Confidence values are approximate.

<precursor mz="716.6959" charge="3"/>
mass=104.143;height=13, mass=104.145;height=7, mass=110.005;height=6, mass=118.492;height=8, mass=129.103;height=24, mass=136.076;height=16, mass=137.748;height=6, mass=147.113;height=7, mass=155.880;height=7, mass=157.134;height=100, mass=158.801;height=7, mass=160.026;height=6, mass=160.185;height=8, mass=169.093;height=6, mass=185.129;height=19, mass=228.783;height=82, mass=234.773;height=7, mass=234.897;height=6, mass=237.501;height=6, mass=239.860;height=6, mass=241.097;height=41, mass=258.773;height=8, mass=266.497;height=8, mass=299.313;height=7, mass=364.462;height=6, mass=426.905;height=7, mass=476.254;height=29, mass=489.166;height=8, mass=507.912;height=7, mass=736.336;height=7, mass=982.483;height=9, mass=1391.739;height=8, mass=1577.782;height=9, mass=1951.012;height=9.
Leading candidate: AIEEQMVAVKDVVMEPTMK [0.90]
Modified residues: none | Chemical formula: C92H158N22O30S3 | Theoretical neutral mass: 2147.0676 Da | Share of listed intensity explained: 38% | Cleavages seen: 4 of 18 | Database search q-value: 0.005 | Protein match: RNA cytidine acetyltransferase (Nat10, Q8K224) | Taxon: Mus musculus | Order taken from the database: A1-I2, E3-V13, M14-E15, P16-M18
Peak identities:
129.103 → y1-H2O
147.113 → y1
157.134 → a2
185.129 → b2
476.254 → y4
736.336 → y6
982.483 → y17++

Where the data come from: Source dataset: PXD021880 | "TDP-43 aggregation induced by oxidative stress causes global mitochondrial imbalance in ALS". The sample is from Mus musculus. Enzyme used for proteolysis: trypsin. Instrument | Q Exactive HF. Note that fragments of known charge are reported as if singly charged.